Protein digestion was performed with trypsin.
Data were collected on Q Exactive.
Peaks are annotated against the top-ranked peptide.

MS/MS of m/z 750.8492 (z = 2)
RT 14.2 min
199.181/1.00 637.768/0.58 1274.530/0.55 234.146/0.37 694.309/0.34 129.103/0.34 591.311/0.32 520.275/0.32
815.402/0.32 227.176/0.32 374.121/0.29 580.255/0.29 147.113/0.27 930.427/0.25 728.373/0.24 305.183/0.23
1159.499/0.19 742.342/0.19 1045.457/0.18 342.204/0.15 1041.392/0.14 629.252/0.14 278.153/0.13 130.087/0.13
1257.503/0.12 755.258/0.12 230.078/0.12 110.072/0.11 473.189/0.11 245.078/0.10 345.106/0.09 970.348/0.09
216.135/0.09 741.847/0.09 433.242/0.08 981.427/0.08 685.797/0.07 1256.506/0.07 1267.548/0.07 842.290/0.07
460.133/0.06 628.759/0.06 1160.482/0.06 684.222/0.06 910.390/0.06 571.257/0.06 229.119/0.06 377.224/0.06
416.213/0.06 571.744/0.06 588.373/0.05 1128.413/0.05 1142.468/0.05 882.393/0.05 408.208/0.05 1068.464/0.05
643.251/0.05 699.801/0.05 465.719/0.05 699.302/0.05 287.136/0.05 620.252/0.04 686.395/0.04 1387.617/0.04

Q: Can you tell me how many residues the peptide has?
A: The peptide is 14 residues long.

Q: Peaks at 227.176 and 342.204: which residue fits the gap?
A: Subtraction gives 115.028, which matches the residue mass of aspartate (D) (115.027).

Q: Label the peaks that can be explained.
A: 147.11: y1; 234.15: y2; 305.18: y3; 433.24: y4; 520.28: y5; 591.31: y6; 728.37: y7; 815.40: y8; 408.21: y8^2; 930.43: y9; 465.72: y9^2; 1045.46: y10; 1159.50: y11; 580.26: y11^2; 1274.53: y12; 637.77: y12^2; 1387.62: y13; 694.31: y13^2; 227.18: b2; 342.20: b3; 910.39: b8; 981.43: b9; 1068.46: b10; 1267.55: b12; 129.10: y1-H2O; 130.09: y1-NH3; 216.14: y2-H2O; 416.21: y4-NH3; 1142.47: y11-NH3; 571.74: y11-NH3^2; 1256.51: y12-H2O; 1257.50: y12-NH3; 628.76: y12-H2O^2; 629.25: y12-NH3^2; 685.80: y13-NH3^2; 199.18: a2; 882.39: a8; 741.85: p-H2O^2; 742.34: p-NH3^2; 229.12: LD internal; 230.08: DN internal; 287.14: ASQ internal; 345.11: DND internal; 460.13: DNDD internal; 110.07: imm(H)

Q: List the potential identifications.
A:
1. LLDNDDSHASQASK (very strong)

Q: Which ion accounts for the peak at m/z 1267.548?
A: For m/z 1267.548, the assignment is b12: the first 12 residues (LLDNDDSHASQA), charge 1+.

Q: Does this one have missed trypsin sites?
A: Zero missed sites.